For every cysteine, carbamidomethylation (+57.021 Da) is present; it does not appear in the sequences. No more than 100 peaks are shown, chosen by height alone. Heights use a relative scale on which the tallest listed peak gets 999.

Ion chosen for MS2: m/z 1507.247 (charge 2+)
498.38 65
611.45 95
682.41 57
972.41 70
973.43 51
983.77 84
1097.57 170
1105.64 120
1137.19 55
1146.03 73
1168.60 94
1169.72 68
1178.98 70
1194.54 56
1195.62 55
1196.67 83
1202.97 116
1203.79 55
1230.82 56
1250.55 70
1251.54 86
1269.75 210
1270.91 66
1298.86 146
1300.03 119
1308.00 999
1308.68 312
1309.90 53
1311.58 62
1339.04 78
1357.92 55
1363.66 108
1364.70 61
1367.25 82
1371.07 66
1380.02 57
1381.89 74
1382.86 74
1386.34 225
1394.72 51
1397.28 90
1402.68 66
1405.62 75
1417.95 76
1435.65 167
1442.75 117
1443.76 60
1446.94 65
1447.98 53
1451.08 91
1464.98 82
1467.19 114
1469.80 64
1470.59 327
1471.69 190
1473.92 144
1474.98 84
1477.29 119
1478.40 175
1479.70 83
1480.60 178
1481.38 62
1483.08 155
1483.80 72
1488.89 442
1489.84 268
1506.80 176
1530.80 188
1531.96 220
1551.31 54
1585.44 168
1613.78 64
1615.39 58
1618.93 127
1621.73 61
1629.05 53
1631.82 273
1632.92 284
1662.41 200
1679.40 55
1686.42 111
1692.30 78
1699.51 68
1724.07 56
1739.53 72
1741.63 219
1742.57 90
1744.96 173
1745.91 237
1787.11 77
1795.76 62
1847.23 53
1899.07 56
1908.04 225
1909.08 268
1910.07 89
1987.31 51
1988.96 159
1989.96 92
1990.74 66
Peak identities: no ion series assigned
Top hit: no confident match
Measured neutral mass: 3012.479 Da

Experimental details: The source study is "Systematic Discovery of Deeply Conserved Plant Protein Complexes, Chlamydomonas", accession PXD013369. Sample origin: Chlamydomonas reinhardtii. The sample: run type: fraction series; strain: UTEX 2337 (cell wall-less); material: whole cells; extract: nuclear extract (CelLytic PN kit); method: size exclusion fractionation (BioSep-SEC-s4000), Orbitrap Fusion; fraction: 27. Enzyme: trypsin. Fragment masses are of low resolution, good to about 0.5 m/z.